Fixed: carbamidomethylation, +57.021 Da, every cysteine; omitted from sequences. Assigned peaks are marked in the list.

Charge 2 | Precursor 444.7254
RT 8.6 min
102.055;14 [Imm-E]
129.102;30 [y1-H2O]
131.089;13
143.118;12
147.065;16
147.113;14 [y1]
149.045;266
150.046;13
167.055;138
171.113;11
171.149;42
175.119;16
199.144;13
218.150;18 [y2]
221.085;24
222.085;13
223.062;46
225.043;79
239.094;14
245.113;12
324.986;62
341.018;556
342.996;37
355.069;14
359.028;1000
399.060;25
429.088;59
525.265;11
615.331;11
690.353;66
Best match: DGEQLQAK
Match probability: 90%
Mods: none | Elemental formula: C36H61N11O15 | Precursor error: +1.6 ppm | Matched intensity: 3% | Backbone bonds with an ion: 2 of 7 | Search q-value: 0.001

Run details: The digesting enzyme was trypsin. Fragmentation: HCD; instrument: Orbitrap Exploris 240.